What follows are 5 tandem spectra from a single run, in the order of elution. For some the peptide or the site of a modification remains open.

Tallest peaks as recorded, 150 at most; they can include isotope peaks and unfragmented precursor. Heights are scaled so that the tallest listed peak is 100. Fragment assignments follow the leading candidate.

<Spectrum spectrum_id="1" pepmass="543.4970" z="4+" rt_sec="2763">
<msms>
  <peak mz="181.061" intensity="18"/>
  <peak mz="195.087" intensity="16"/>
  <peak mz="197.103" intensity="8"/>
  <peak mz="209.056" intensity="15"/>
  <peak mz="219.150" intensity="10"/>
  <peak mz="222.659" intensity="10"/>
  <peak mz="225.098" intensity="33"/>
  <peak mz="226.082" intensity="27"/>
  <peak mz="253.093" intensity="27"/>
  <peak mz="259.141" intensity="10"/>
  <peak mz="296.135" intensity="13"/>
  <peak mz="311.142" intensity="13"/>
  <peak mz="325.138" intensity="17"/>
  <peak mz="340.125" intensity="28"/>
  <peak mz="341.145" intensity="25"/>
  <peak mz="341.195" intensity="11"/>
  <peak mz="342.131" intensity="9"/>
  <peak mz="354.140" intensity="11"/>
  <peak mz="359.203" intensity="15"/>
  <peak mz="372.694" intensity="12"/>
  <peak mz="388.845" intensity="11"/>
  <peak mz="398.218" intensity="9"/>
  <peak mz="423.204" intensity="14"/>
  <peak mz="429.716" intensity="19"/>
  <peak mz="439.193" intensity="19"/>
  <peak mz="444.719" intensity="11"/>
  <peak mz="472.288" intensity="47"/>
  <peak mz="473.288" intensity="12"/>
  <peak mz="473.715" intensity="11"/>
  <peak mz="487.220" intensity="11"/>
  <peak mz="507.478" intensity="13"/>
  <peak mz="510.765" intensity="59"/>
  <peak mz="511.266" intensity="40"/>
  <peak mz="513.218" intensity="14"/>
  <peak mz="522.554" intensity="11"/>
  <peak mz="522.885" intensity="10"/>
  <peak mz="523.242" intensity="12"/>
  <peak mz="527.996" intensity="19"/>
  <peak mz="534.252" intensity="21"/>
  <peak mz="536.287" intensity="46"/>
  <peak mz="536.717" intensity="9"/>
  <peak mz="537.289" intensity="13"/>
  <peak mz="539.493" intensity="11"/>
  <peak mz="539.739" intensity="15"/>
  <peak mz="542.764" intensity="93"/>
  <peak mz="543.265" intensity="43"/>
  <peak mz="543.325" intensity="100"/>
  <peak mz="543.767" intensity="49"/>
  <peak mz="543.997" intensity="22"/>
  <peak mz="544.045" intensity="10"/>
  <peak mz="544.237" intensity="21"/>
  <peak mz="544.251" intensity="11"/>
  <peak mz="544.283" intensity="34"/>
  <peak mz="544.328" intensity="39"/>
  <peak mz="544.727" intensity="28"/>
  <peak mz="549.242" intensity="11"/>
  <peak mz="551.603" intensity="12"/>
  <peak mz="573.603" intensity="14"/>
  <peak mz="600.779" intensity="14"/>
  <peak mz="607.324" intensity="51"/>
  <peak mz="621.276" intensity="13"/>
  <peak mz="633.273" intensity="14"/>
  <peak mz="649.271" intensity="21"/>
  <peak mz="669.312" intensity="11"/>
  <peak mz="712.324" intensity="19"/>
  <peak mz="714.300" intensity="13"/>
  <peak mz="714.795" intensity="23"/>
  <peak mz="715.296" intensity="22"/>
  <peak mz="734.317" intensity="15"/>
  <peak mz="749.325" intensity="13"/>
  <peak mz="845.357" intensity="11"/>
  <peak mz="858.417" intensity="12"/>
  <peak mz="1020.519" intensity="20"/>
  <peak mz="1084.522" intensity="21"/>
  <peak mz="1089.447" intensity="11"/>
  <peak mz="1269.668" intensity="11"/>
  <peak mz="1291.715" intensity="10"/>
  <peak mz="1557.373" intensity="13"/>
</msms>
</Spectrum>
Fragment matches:
423.204: y_3 +M[Oxidation]TR
536.287: y_4 +L
607.324: y_5 +A
372.694: y_6++ +H
429.716: y_7++ +N
1084.522: y_9 +PE
712.324: y_12++ +SHD
649.271: b_6
325.138: b_6++
714.300: b_13++
259.141: y_2-NH3
359.203: y_3-CH4SO
472.288: y_4-CH4SO
543.325: y_5-CH4SO
1020.519: y_9-CH4SO
534.252: y_9-NH3++
225.098: b_2-H2O
226.082: b_2-NH3
354.140: b_3-H2O
621.276: a_6
340.125: internal-SHD
341.145: internal-PEN
342.131: internal-DPE
439.193: internal-VSHD
549.242: internal-PENHA
473.288: y_4-CH4SO iso1
537.289: y_4 iso1
Sequence: QNET[Dehydrated]GHVSHDPENHALM[Oxidation]TR (0.50); alternatively QNE[Dehydrated]TGHVSHDPENHALM[Oxidation]TR (0.30); alternatively something else (0.20)

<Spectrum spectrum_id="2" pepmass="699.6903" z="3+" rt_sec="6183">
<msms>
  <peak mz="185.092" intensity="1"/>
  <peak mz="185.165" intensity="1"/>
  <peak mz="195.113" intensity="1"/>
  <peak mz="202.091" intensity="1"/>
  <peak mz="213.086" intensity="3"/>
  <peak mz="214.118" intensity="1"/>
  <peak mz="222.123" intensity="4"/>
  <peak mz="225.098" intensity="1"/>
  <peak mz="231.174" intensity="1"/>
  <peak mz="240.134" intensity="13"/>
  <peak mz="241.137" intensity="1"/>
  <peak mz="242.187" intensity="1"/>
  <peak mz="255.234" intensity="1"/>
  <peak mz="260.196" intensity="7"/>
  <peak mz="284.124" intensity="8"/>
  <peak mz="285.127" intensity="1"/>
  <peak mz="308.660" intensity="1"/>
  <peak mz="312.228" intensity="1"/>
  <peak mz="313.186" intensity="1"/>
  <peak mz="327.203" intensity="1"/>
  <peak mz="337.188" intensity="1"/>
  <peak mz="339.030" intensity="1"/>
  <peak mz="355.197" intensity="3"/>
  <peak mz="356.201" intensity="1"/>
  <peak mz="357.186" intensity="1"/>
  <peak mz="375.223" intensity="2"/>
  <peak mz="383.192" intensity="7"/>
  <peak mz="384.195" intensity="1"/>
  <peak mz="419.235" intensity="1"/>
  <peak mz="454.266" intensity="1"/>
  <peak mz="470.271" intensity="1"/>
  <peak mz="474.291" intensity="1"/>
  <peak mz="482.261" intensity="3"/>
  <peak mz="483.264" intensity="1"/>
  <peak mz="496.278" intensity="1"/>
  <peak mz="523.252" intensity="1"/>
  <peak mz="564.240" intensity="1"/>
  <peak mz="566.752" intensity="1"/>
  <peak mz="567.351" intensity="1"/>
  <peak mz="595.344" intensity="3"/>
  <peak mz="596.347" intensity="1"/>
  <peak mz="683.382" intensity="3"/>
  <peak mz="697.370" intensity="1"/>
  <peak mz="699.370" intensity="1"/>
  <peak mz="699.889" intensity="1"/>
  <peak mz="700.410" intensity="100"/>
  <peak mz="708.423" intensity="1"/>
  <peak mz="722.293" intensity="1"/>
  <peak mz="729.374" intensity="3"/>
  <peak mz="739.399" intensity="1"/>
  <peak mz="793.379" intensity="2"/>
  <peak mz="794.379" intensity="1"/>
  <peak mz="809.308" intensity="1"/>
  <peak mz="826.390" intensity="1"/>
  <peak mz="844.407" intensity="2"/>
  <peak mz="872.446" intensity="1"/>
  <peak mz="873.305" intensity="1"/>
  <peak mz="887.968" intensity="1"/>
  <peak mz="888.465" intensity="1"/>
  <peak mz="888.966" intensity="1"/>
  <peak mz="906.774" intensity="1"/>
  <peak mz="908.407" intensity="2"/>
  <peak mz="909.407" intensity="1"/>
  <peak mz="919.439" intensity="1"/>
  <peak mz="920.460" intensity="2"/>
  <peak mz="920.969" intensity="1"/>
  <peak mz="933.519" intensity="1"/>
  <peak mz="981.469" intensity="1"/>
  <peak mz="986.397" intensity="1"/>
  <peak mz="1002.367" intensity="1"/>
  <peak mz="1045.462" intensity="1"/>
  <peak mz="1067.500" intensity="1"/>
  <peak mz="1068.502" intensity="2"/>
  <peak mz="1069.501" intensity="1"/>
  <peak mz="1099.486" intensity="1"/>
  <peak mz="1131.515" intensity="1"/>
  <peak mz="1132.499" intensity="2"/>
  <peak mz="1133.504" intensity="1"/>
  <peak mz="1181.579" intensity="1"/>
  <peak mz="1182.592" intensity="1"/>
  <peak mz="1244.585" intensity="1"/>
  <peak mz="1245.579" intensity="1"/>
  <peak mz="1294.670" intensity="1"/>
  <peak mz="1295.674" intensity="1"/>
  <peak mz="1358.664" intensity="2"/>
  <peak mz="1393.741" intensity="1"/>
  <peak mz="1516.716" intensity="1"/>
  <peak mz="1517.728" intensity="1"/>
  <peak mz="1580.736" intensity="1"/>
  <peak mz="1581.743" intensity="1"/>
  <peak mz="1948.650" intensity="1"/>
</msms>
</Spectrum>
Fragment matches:
260.196: y_2 +IK
375.223: y_3 +D
474.291: y_4 +V
793.379: y_7 +GM[Oxidation]D
908.407: y_8 +N[Deamidated]
1045.462: y_9 +H
1132.499: y_10 +S
566.752: y_10++
1245.579: y_11 +I
1358.664: y_12 +L
729.374: y_13++ +V
920.460: y_17++
355.197: b_3 +EKP
739.399: b_7
919.439: b_17++
242.187: y_2-H2O
844.407: y_8-CH4SO
981.469: y_9-CH4SO
1068.502: y_10-CH4SO
1181.579: y_11-CH4SO
1294.670: y_12-CH4SO
1393.741: y_13-CH4SO
697.370: y_13-CH4SO++
888.465: y_17-CH4SO++
240.134: b_2-H2O
337.188: b_3-H2O
523.252: b_5-H2O
327.203: a_3
284.124: internal-PDA
312.228: internal-VVL
383.192: internal-PDAV
482.261: internal-PDAVV
595.344: internal-PDAVVL
241.137: b_2-H2O iso1
285.127: internal-PDA iso1
356.201: b_3 iso1
384.195: internal-PDAV iso1
483.264: internal-PDAVV iso1
596.347: internal-PDAVVL iso1
794.379: y_7 iso1
888.966: y_17-CH4SO++ iso1
909.407: y_8 iso1
920.969: y_17++ iso1
1069.501: y_10-CH4SO iso1
1133.504: y_10 iso1
1182.592: y_11-CH4SO iso1
1295.674: y_12-CH4SO iso1
Sequence: EKPDAVVLISHN[Deamidated]GM[Oxidation]DVDIK (0.99)
Elemental formula: C90H149N23O32S
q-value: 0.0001
Source protein: Sulfur oxidation protein SoxB (soxB, Q8KDM5)
Taxon: Chlorobaculum tepidum

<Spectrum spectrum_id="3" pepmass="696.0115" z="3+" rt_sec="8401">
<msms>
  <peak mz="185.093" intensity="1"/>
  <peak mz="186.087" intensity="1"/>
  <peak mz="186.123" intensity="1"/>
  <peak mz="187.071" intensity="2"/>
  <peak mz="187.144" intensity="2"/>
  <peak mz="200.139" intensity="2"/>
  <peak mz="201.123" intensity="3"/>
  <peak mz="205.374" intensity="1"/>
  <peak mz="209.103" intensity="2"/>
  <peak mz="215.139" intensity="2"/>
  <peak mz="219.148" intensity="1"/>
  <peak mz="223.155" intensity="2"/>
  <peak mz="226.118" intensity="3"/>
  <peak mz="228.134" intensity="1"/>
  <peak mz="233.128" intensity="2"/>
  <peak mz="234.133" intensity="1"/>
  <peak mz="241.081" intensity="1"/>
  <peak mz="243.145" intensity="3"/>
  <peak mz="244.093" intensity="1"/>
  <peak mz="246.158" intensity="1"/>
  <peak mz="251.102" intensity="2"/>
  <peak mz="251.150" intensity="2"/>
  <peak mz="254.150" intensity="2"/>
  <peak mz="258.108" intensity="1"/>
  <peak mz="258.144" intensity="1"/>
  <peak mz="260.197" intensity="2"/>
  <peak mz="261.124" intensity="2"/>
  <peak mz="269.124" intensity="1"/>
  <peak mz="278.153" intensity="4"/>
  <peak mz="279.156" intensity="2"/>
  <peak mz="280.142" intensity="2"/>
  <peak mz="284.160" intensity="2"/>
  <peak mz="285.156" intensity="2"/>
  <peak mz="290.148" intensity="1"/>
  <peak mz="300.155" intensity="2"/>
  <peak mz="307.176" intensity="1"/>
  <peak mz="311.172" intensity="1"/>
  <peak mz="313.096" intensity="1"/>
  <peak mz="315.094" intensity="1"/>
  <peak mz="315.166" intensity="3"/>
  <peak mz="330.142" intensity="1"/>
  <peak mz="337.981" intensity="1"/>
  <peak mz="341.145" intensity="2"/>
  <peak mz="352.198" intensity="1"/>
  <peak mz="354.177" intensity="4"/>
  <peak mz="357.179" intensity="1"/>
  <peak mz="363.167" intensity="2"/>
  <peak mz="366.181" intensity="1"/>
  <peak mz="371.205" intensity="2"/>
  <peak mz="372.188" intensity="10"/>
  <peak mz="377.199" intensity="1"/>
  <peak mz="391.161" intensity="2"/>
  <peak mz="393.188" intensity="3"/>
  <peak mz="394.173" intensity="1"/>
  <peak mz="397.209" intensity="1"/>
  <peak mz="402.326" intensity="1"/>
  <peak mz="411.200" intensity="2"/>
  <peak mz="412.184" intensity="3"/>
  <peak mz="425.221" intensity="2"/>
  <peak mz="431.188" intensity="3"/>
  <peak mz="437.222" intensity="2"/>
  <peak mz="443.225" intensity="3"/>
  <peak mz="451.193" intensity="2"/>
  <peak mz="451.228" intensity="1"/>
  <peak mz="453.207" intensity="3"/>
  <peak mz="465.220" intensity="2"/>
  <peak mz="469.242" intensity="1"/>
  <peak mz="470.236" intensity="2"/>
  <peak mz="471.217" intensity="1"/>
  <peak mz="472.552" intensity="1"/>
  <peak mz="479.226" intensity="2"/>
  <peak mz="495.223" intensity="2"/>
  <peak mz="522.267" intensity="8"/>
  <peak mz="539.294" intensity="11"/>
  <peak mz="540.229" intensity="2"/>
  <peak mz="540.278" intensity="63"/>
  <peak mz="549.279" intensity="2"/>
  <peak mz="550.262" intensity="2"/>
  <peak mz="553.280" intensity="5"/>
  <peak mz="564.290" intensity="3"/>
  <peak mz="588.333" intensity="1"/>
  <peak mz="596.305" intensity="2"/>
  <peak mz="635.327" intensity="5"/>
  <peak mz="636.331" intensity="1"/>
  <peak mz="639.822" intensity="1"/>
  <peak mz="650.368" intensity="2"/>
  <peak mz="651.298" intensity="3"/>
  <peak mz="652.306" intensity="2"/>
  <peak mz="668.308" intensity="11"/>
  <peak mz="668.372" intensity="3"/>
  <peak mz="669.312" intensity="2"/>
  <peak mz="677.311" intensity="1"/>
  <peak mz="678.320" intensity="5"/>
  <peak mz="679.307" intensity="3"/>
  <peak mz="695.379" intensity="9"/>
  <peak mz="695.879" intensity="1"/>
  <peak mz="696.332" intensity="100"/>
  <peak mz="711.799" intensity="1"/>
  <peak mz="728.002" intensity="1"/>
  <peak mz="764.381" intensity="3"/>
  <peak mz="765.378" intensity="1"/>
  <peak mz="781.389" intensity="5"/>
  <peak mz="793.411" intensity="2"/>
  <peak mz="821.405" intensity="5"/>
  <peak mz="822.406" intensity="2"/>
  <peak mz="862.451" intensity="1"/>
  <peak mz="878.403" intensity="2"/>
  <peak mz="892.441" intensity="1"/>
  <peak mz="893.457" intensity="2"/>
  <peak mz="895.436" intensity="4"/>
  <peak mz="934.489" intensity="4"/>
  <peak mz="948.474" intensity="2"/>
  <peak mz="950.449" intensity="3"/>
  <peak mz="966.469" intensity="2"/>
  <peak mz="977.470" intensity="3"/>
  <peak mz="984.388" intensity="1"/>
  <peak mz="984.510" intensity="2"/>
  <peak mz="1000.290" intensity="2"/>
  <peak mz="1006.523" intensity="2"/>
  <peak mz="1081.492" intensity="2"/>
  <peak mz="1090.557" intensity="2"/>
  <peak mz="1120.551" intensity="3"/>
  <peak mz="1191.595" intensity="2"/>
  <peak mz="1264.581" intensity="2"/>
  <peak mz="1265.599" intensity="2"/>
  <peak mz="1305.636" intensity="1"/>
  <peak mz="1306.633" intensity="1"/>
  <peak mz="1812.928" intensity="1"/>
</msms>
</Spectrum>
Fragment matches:
278.153: y_2 +MK
425.221: y_3 +F
553.280: y_5 +GA
668.308: y_6 +N[Deamidated]
781.389: y_7 +L
895.436: y_8 +N
966.469: y_9 +A
1081.492: y_10 +D
285.156: b_3 +AVN
564.290: b_6 +AAH
635.327: b_7 +A
821.405: b_8 +W
411.200: b_8++
934.489: b_9 +L
1120.551: b_11 +AD
1191.595: b_12 +A
596.305: b_12++
1305.636: b_13 +N
261.124: y_2-NH3
479.226: y_4-NH3
878.403: y_8-NH3
892.441: y_17-H2O++
793.411: a_8
244.093: internal-N[Deamidated]GA
258.108: internal-ADA
280.142: internal-AAH
300.155: internal-LAD
357.179: internal-LN[Deamidated]GA
371.205: internal-AWL
391.161: internal-N[Deamidated]GAF
279.156: y_2 iso1
636.331: b_7 iso1
669.312: y_6 iso1
822.406: b_8 iso1
1306.633: b_13 iso1
Sequence: AVNAAHAWLADANLN[Deamidated]GAFMK (0.99)
Elemental formula: C93H140N26O27S
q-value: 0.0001
Source protein: Pentapeptide repeat family protein (CT2067, Q8KAT8)
Taxon: Chlorobaculum tepidum

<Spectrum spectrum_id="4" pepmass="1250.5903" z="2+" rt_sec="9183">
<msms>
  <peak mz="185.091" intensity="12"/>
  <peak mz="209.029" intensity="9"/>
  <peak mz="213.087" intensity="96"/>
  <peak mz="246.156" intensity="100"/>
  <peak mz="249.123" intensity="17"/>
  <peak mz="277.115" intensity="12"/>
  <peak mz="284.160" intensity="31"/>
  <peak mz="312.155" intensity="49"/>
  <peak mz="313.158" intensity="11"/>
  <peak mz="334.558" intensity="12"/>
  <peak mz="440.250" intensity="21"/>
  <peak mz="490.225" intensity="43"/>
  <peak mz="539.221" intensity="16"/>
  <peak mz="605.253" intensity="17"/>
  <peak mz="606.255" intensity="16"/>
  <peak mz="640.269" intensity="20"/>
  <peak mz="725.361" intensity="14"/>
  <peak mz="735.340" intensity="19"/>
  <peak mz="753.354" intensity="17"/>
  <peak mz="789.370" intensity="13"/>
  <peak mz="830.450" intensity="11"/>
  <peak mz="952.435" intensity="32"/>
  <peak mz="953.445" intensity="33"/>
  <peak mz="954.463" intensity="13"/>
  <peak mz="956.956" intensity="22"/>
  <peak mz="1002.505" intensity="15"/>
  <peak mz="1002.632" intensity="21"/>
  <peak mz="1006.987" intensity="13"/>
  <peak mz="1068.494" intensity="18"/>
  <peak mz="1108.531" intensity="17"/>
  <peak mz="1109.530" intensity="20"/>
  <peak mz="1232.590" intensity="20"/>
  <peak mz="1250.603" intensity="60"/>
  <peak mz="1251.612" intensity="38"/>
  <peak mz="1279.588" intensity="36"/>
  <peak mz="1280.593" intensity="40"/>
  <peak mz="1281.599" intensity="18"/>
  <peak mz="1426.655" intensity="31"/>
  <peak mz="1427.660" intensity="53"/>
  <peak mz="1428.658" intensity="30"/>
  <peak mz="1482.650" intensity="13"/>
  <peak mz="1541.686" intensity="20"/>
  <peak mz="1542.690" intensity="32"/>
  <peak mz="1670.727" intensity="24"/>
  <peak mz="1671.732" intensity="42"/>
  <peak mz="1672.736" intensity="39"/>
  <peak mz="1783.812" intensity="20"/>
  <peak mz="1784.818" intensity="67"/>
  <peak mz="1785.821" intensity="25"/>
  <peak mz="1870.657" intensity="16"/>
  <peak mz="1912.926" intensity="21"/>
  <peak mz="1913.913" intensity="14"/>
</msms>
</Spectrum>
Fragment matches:
246.156: y_2 +AR
490.225: y_4 +ED
605.253: y_5 +D
789.370: y_7 +AL
952.435: y_8 +Y
1108.531: y_10 +GV
1279.588: y_12 +GN
1426.655: y_13 +F
1541.686: y_14 +D
1670.727: y_15 +E
1783.812: y_16 +L
277.115: b_2 +EF
249.123: a_2
312.155: internal-PDV
440.250: internal-PDVK
313.158: internal-PDV iso1
606.255: y_5 iso1
953.445: y_8 iso1
1109.530: y_10 iso1
1280.593: y_12 iso1
1281.599: y_12 iso2
1427.660: y_13 iso1
1428.658: y_13 iso2
1542.690: y_14 iso1
1671.732: y_15 iso1
1672.736: y_15 iso2
1784.818: y_16 iso1
1785.821: y_16 iso2
Sequence: EFPDVKLEDFGNGVYALDEDAR picked at isotope +1 (0.99)
Elemental formula: C111H163N27O39
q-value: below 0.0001
Source protein: L-cysteine S-thiosulfotransferase subunit SoxA (soxA, Q8KDM7)
Taxon: Chlorobaculum tepidum

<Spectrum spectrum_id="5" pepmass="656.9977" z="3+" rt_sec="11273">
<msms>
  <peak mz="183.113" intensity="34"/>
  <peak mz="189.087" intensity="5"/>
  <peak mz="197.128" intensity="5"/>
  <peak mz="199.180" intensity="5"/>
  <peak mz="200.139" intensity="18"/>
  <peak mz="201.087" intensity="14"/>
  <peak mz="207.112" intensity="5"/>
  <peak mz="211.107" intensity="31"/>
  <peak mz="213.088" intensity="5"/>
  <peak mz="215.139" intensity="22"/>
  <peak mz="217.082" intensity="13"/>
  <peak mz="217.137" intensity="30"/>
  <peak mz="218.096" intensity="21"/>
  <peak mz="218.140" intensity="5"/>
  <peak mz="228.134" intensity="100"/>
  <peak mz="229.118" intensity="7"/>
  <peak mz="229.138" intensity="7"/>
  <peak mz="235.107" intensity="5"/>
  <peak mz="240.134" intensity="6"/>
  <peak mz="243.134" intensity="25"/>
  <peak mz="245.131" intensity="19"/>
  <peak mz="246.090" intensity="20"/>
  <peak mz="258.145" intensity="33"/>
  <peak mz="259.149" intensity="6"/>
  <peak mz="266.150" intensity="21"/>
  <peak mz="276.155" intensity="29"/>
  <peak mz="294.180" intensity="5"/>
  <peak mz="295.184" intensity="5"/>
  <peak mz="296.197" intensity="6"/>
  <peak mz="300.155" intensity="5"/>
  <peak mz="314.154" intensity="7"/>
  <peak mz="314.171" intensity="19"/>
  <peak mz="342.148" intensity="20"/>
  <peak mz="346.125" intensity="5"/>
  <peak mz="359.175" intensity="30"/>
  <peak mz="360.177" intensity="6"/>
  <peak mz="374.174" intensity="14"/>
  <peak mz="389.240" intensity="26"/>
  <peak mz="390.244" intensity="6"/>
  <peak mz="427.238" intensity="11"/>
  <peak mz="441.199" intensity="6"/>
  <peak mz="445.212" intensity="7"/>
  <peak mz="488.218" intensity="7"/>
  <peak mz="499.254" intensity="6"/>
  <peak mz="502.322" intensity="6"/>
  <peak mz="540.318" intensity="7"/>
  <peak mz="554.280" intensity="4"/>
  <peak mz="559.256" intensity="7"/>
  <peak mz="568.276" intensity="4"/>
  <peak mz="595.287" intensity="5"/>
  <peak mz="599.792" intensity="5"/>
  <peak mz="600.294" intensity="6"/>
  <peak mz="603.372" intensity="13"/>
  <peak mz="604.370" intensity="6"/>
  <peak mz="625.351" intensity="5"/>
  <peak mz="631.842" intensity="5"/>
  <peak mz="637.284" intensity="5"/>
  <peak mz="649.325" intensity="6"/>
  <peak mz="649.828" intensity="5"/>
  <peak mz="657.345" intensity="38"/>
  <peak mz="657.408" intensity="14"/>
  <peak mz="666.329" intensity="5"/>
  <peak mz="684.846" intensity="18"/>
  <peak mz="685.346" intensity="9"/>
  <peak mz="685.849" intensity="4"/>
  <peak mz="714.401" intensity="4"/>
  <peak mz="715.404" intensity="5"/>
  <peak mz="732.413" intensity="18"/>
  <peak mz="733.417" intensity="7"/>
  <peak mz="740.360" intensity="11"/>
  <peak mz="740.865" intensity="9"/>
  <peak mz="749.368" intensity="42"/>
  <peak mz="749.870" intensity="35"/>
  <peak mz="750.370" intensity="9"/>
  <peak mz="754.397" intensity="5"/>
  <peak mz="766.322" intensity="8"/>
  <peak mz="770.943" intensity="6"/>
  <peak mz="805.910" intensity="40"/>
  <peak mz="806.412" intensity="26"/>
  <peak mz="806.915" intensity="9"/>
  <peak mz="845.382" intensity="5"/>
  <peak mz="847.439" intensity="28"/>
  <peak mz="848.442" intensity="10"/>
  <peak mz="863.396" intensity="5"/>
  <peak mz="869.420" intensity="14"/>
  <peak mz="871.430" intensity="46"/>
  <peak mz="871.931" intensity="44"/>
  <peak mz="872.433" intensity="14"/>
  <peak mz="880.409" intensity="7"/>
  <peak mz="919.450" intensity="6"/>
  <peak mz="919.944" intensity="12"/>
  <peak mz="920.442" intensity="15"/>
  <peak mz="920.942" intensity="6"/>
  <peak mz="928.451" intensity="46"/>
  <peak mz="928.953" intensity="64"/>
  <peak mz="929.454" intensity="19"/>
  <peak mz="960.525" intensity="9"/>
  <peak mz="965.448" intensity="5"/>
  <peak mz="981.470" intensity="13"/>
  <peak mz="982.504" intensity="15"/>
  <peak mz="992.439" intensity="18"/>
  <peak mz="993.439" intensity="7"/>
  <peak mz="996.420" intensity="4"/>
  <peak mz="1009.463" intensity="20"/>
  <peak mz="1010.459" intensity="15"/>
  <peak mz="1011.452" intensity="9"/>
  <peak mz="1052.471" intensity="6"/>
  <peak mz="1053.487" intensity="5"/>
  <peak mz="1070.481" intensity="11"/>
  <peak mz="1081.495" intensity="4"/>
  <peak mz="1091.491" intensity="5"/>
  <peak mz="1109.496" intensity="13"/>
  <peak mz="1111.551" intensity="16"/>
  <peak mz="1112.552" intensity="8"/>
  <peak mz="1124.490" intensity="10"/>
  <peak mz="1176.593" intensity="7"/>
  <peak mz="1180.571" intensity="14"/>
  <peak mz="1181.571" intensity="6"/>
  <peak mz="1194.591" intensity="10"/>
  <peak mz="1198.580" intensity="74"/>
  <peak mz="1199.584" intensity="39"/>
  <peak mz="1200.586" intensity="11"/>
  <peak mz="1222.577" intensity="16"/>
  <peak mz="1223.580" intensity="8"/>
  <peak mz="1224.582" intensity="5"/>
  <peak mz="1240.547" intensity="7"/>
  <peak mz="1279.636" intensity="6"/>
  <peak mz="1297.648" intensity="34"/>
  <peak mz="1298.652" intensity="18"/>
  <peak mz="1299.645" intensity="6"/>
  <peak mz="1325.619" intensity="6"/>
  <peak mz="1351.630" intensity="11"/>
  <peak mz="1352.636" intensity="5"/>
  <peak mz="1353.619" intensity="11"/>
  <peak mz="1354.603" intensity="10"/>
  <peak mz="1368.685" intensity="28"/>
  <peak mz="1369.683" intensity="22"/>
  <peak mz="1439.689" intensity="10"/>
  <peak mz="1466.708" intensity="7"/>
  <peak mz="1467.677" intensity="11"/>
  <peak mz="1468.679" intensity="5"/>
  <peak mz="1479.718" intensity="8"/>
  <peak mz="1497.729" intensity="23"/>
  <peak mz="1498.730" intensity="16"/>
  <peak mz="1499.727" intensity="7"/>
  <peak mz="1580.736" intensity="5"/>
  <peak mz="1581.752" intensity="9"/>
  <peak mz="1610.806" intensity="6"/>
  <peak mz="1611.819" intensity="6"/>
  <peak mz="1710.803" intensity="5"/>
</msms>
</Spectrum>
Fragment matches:
276.155: y_2 +EK
389.240: y_3 +L
502.322: y_4 +L
603.372: y_5 +T
732.413: y_6 +E
847.439: y_7 +D
960.525: y_8 +L
1111.551: y_9 +E[Cation:Na]
1198.580: y_10 +S
599.792: y_10++
1297.648: y_11 +V
649.325: y_11++
1368.685: y_12 +A
684.846: y_12++
1497.729: y_13 +E
749.368: y_13++
1610.806: y_14 +L
805.910: y_14++
871.430: y_15++ +M
928.451: y_16++ +N
228.134: b_2 +IN
359.175: b_3 +M
1009.463: b_9
1580.736: b_14
258.145: y_2-H2O
714.401: y_6-H2O
1180.571: y_10-H2O
1279.636: y_11-H2O
1479.718: y_13-H2O
740.360: y_13-H2O++
919.450: y_16-H2O++
919.944: y_16-NH3++
211.107: b_2-NH3
342.148: b_3-NH3
992.439: b_9-NH3
200.139: a_2
981.470: a_9
197.128: internal-TL-H2O
201.087: internal-EA
215.139: internal-TL
217.137: internal-ML-CO
218.096: internal-NM-CO
229.118: internal-LD
243.134: internal-LE
245.131: internal-ML
246.090: internal-NM
300.155: internal-EAV
314.171: internal-LEA
346.125: internal-DET
374.174: internal-MLE
445.212: internal-MLEA
488.218: internal-NMLE
218.140: internal-ML-CO iso1
229.138: b_2 iso1
259.149: y_2-H2O iso1
360.177: b_3 iso1
390.244: y_3 iso1
600.294: y_10++ iso1
604.370: y_5 iso1
649.828: y_11++ iso1
685.346: y_12++ iso1
685.849: y_12++ iso2
733.417: y_6 iso1
740.865: y_13-H2O++ iso1
749.870: y_13++ iso1
750.370: y_13++ iso2
806.412: y_14++ iso1
806.915: y_14++ iso2
848.442: y_7 iso1
871.931: y_15++ iso1
872.433: y_15++ iso2
920.442: y_16-NH3++ iso1
920.942: y_16-NH3++ iso2
928.953: y_16++ iso1
929.454: y_16++ iso2
993.439: b_9-NH3 iso1
1010.459: b_9 iso1
1112.552: y_9 iso1
1181.571: y_10-H2O iso1
1199.584: y_10 iso1
1200.586: y_10 iso2
1298.652: y_11 iso1
1299.645: y_11 iso2
1369.683: y_12 iso1
1498.730: y_13 iso1
1499.727: y_13 iso2
1581.752: b_14 iso1
1611.819: y_14 iso1
Sequence: INMLEAVSELDETLLEK, carrying a sodium ion in place of a proton (+21.982 Da) at an undetermined site (0.90)
Source protein: Elongation factor G (fusA-1, Q8KAG9)
Taxon: Chlorobaculum tepidum

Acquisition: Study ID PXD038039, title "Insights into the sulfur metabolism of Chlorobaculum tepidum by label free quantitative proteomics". The sample was obtained from Chlorobaculum tepidum TLS. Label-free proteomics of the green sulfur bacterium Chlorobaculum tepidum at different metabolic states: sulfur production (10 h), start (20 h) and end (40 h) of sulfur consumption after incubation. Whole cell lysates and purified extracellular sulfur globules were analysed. Sample details: material: whole cell lysate; time: 20 hours post incubation. Digest: trypsin. Which fragmentation method? HCD.